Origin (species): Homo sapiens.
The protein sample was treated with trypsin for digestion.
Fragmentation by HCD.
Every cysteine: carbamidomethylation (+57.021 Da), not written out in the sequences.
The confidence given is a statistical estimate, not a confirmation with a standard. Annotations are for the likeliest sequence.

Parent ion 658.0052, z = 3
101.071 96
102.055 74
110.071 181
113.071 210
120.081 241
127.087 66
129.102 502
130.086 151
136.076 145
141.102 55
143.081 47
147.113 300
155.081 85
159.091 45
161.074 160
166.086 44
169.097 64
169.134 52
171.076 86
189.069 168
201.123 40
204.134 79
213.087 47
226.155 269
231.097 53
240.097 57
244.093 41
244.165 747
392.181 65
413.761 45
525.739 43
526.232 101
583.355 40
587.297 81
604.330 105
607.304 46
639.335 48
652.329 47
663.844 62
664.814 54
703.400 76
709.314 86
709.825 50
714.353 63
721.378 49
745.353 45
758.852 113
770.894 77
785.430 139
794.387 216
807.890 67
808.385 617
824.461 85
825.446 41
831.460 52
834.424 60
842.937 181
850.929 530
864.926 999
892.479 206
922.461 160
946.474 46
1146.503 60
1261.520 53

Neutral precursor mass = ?
First m/z − 1.00728, then × 3: 1970.994 Da.

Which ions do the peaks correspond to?
147.113,y1
244.165,y2
413.761,y7²⁺
785.430,y13²⁺
842.937,y14²⁺
892.479,y15²⁺
189.069,b2
1146.503,b10
1261.520,b11
709.314,b12²⁺
758.852,b13²⁺
808.385,b14²⁺
864.926,b15²⁺
129.102,y1-H2O
130.086,y1-NH3
226.155,y2-H2O
834.424,y14-NH3²⁺
161.074,a2
652.329,precursor-NH3³⁺
102.055,immonium E
159.091,immonium W

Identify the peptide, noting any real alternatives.
GMVDWARNSEDRVVIPK (near certain)

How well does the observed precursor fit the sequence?
Calculated m/z 658.0072 implies an error of -3.0 ppm.

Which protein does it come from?
Adhesion G protein-coupled receptor B3 (ADGRB3, O60242), residues 727 to 743.